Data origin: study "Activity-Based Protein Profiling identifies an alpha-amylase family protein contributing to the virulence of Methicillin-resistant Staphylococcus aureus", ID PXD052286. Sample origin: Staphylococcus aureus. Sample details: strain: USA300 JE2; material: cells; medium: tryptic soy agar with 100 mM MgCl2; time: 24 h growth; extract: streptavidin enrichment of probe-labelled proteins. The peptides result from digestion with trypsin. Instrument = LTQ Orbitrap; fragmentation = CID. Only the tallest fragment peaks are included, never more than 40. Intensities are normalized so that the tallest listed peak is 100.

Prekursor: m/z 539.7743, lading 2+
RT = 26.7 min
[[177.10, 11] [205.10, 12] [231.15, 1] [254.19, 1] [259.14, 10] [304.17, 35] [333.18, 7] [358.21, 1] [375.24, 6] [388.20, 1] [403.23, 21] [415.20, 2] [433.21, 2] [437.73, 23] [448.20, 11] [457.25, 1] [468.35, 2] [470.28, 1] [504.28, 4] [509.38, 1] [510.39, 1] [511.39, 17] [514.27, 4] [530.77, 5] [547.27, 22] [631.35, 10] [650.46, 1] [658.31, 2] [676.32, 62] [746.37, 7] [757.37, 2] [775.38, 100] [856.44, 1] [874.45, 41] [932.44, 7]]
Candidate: GFVVEVDGEK (high, 99%)
Modifications: none | Calculated mass: 1077.5342 Da | Precursor error: -0.2 ppm | Intensity explained: 89% | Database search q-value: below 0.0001 | Species: Staphylococcus aureus | Measured neutral mass: 1077.534 Da
Peak labels:
[[177.10, 11] [a2] [205.10, 12] [b2] [231.15, 1] [?] [254.19, 1] [?] [259.14, 10] [?] [304.17, 35] [b3] [333.18, 7] [y3] [358.21, 1] [?] [375.24, 6] [a4] [388.20, 1] [y7++] [403.23, 21] [b4] [415.20, 2] [?] [433.21, 2] [?] [437.73, 23] [y8++] [448.20, 11] [y4] [457.25, 1] [?] [468.35, 2] [?] [470.28, 1] [?] [504.28, 4] [?] [509.38, 1] [?] [510.39, 1] [?] [511.39, 17] [?] [514.27, 4] [b5-H2O] [530.77, 5] [prec-H2O++] [547.27, 22] [y5] [631.35, 10] [b6] [650.46, 1] [?] [658.31, 2] [y6-H2O] [676.32, 62] [y6] [746.37, 7] [b7] [757.37, 2] [y7-H2O] [775.38, 100] [y7] [856.44, 1] [y8-H2O] [874.45, 41] [y8] [932.44, 7] [b9]]